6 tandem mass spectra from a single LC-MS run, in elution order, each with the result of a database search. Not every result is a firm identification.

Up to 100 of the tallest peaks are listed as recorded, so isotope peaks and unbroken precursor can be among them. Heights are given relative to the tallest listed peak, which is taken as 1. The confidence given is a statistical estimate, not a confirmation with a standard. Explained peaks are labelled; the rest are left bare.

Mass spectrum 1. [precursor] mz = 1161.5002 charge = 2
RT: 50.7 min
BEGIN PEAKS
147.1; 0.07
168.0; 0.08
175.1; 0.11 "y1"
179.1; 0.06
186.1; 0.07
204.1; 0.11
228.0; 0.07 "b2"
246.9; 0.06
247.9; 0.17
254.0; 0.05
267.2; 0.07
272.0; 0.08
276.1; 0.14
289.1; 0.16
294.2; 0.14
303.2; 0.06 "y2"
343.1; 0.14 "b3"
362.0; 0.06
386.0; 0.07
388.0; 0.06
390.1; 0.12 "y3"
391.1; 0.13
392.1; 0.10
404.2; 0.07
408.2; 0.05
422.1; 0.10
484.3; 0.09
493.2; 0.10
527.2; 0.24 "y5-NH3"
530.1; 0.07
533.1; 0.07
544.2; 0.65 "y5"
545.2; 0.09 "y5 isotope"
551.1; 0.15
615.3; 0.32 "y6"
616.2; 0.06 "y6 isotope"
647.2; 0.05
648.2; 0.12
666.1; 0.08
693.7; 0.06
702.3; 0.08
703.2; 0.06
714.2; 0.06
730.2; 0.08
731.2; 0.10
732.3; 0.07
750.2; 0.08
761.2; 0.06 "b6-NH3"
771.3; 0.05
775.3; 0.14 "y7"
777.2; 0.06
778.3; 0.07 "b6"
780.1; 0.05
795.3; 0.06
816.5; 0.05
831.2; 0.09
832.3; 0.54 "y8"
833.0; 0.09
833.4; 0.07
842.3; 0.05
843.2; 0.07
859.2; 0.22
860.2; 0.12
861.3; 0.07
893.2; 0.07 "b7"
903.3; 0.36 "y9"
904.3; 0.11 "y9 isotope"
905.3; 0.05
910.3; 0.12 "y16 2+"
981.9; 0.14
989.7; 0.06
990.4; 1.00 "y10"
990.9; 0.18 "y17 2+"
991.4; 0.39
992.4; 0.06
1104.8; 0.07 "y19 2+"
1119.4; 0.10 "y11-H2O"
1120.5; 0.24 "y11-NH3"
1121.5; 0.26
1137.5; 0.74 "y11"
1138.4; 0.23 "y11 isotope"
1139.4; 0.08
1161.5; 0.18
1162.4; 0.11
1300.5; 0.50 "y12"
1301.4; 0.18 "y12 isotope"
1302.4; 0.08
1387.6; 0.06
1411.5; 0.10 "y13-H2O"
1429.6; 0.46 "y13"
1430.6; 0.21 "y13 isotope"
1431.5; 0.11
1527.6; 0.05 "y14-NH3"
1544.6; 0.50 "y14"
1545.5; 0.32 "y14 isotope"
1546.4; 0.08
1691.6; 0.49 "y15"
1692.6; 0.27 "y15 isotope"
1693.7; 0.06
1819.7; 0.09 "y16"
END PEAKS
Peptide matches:
1. INN(+0.98)C(+57.02)KFDEYFSAGC(+57.02)APGSQR - 80%
2. IN(+0.98)NC(+57.02)KFDEYFSAGC(+57.02)APGSQR - 15%
Localization is not certain.

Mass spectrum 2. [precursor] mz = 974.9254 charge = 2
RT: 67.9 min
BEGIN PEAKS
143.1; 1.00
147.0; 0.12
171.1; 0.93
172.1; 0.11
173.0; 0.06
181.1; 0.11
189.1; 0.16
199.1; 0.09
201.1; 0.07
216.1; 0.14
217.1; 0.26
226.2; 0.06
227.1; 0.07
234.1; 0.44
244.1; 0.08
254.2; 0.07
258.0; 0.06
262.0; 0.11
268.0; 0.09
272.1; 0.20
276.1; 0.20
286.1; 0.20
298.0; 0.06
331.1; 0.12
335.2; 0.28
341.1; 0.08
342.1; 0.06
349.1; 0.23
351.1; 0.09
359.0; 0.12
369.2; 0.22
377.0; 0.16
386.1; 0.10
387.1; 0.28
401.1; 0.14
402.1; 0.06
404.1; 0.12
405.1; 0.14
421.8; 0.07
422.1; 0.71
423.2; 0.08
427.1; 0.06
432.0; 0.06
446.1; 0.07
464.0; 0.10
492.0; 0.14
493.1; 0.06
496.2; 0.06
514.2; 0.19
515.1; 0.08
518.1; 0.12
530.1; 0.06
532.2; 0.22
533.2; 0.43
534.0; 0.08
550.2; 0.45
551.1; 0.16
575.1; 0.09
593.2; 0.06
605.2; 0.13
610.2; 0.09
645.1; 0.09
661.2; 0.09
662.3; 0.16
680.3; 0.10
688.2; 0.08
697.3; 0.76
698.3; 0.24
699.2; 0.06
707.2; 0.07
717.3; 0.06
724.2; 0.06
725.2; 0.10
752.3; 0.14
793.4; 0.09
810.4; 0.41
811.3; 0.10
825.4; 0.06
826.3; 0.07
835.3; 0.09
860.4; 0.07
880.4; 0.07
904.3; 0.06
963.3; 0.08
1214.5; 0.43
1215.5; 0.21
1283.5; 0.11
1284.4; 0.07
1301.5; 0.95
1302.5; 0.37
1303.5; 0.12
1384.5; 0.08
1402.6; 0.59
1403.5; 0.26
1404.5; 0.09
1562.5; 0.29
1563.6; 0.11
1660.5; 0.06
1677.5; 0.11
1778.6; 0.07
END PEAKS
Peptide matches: no reliable match

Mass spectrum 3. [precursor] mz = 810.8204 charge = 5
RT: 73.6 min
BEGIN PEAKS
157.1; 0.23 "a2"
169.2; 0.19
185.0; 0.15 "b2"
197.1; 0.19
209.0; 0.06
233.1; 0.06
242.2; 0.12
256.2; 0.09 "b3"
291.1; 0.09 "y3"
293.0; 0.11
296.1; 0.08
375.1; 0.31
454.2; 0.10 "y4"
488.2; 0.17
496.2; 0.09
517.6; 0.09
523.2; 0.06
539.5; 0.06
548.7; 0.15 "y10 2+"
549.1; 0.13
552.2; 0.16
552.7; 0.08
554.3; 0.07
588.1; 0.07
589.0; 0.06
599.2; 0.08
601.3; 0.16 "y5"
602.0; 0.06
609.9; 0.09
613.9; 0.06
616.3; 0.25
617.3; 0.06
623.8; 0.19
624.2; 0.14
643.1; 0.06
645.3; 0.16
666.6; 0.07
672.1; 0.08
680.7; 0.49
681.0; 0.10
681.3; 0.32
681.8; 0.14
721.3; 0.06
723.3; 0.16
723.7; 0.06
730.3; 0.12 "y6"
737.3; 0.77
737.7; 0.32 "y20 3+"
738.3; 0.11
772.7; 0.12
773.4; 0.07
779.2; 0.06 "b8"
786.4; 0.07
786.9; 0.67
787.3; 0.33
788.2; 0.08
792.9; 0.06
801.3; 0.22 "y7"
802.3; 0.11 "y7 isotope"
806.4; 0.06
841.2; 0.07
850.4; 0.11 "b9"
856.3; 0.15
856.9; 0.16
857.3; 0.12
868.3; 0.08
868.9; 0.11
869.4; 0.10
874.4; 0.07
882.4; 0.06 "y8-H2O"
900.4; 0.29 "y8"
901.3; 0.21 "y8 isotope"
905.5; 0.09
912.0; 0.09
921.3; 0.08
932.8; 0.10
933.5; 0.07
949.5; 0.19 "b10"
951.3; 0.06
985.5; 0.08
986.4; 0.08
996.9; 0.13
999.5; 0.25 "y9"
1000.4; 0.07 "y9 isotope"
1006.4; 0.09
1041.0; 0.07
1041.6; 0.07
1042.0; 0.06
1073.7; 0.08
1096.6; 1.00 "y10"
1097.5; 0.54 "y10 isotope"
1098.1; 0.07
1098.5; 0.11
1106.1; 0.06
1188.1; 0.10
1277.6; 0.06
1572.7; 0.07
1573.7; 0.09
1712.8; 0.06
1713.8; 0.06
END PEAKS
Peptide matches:
1. AIAAHEADAVM(+57.02)VDGGLVYEAGLKPYNLKPVVAEFYGSK - 50%
2. AIAAHEADAVMVDGGLVYE(+57.02)AGLKPYNLKPVVAEFYGSK - 10%
3. AIAAHEADAVMVD(+57.02)GGLVYEAGLKPYNLKPVVAEFYGSK - 10%
Localization is not certain.

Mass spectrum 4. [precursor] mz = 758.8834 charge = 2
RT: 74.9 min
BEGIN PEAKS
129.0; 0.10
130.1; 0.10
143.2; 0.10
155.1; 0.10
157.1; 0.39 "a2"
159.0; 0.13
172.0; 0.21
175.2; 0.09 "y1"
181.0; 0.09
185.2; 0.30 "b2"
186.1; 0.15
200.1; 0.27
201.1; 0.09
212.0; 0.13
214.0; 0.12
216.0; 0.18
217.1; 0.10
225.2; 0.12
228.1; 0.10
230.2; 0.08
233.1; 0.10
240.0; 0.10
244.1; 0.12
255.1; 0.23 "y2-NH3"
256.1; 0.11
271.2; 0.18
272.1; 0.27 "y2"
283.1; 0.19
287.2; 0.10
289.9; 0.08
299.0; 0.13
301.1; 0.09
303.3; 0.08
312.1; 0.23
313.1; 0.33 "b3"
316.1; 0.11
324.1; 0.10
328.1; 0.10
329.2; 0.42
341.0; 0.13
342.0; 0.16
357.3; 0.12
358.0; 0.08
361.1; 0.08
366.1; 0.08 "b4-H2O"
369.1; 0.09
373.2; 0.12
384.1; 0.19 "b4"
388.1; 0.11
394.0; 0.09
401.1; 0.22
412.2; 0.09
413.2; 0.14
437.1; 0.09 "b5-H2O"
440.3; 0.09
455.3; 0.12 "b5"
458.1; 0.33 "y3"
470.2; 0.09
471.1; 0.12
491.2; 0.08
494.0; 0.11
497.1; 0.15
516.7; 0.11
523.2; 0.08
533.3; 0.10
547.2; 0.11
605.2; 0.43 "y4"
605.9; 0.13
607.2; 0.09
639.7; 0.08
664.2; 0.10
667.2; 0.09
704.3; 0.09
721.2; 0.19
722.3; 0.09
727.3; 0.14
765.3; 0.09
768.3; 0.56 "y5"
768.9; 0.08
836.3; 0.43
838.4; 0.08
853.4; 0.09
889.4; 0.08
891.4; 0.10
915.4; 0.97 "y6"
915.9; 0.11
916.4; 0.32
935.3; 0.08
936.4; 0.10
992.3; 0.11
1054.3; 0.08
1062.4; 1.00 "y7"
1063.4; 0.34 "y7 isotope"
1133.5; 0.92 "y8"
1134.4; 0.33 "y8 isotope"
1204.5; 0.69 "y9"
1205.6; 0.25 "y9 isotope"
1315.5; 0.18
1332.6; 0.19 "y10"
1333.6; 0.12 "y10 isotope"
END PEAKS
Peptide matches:
1. AIQAAFFYFE(+57.02)PR - 70%

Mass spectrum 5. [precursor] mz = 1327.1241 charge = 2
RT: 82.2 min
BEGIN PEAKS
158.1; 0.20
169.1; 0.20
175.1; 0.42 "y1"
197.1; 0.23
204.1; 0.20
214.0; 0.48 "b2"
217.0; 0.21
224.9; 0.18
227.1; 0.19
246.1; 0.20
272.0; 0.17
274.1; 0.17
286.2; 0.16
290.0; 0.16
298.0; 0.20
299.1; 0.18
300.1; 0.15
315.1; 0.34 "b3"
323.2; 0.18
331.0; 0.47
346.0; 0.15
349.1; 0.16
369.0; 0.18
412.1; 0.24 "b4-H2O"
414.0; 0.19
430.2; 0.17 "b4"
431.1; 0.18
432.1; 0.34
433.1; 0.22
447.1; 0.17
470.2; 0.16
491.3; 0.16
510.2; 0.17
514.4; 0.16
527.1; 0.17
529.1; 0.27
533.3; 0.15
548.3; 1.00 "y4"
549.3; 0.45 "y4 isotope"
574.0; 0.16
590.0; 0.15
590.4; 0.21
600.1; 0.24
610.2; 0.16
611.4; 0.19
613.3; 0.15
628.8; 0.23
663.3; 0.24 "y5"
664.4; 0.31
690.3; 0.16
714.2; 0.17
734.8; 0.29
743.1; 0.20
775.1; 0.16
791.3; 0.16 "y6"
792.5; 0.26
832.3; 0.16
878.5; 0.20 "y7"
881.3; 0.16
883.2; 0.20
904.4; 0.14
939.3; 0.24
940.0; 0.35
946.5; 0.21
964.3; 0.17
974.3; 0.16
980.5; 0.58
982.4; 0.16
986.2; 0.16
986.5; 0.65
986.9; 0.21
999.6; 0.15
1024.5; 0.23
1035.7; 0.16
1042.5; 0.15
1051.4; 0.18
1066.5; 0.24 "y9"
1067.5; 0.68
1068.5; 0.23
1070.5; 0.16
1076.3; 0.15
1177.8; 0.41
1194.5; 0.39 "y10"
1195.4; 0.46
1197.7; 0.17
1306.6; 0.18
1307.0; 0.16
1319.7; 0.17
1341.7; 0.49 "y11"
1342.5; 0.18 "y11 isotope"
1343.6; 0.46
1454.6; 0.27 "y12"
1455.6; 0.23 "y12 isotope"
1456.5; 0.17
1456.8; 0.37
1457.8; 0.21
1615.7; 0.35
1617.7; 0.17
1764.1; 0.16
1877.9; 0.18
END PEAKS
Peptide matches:
1. (+43.01)-AVTDC(+57.02)TSNFC(+57.02)LFQSTSKDLLFR - 85%
Modifications: carbamylation on the N-terminus, carbamidomethylation on C5 and carbamidomethylation on C10; Calculated mass: 2652.2312 Da; Bonds covered: 12 of 21

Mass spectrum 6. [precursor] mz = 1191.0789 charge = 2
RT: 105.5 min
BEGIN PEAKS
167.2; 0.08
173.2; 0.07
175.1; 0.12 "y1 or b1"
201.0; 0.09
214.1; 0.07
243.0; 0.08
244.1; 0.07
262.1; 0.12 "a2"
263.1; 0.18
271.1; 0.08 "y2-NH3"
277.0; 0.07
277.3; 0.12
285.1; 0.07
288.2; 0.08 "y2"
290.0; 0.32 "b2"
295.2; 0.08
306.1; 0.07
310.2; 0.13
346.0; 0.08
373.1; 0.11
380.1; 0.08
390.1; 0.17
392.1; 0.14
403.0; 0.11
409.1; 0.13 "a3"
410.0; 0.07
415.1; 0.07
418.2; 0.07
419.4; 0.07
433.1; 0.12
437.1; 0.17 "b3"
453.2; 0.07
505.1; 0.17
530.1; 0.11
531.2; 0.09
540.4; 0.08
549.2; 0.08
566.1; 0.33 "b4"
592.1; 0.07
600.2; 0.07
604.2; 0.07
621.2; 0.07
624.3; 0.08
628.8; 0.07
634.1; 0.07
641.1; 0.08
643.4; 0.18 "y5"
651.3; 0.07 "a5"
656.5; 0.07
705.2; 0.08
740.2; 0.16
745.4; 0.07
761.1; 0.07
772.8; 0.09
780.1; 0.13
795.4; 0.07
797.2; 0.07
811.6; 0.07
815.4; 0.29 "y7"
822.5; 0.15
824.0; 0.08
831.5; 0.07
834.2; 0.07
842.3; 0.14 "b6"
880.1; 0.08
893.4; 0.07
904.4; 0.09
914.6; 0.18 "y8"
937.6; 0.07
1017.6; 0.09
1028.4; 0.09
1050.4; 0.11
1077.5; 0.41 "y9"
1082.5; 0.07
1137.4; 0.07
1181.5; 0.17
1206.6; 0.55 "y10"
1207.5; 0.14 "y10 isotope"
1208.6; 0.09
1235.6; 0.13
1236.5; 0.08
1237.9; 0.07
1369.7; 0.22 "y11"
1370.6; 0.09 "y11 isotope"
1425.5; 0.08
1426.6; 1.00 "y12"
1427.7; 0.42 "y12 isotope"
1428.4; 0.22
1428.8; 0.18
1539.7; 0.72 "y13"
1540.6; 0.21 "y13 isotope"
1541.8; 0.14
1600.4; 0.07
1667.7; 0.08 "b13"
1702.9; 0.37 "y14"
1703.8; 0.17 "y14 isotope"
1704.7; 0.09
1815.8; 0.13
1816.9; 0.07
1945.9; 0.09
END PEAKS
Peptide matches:
1. (+43.01)-MDFELYLGYEYVTALQNLR - 65%

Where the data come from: Digestion enzyme: trypsin. Fragment ions were generated by HCD. Expect fragment mass errors of up to 0.5 m/z.